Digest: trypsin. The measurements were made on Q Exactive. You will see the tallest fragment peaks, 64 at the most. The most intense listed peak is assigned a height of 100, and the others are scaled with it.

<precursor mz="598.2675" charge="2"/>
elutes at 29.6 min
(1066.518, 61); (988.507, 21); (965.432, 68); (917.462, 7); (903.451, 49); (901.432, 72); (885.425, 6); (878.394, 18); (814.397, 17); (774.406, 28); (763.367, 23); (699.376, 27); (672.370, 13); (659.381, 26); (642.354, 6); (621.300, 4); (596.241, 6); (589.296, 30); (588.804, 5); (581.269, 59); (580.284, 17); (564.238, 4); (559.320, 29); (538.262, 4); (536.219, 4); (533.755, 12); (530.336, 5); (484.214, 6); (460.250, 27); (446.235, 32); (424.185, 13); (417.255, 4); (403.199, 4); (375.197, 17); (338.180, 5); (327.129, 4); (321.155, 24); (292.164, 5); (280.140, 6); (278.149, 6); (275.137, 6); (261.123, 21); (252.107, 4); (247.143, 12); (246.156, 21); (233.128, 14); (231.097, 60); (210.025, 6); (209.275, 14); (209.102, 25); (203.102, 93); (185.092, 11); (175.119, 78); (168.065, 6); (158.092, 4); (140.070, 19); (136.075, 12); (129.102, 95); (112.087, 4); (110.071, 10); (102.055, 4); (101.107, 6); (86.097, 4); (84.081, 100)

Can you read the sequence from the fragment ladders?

Precursor at m/z 598.2675 and 2+, hence neutral mass 1194.520 Da.

From the C-terminus, the y series, with water plus one proton (19.018) as its origin:
y1 175.119: +156.101 = R
y2 246.156: +71.037 = A
y3 375.197: +129.041 = E
y4 446.235: +71.038 = A
y5 559.320: +113.085 = L/I
y7 763.367: +204.047 = a mass that would fit G + M(+15.99)
y8 878.394: +115.027 = D
y9 965.432: +87.038 = S
Delta (MH+ - last y): 230.10 = a mass that would fit E + T, or M + V

Sequence with mass gaps: [230.10 Da]SD[204.047 Da]LAEAR. Any L could be I.

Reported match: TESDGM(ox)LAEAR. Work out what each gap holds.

230.10 = TE (calculated 230.090)
204.047 = GM(ox) (calculated 204.057)
Total: 1194.519 Da calculated, 1194.520 Da from the precursor.

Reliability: 99%
What each peak is: 86.097 = imm(L/I) | 102.055 = imm(E) | 112.087 = imm(R-NH3) | 158.092 = y(1)-NH3 | 175.119 = y(1) | 203.102 = a(2) | 231.097 = b(2) | 246.156 = y(2) | 375.197 = y(3) | 446.235 = y(4) | 559.320 = y(5) | 642.354 = y(6)-CH4SO | 699.376 = y(7)-CH4SO | 763.367 = y(7) | 814.397 = y(8)-CH4SO | 878.394 = y(8) | 901.432 = y(9)-CH4SO | 965.432 = y(9)
Likely co-fragmented peptide: AHATQIDPTSR (2+), giving 209.102 = b(2) | 280.140 = b(3) | 460.250 = y(4) | 917.462 = y(8) | 988.507 = y(9)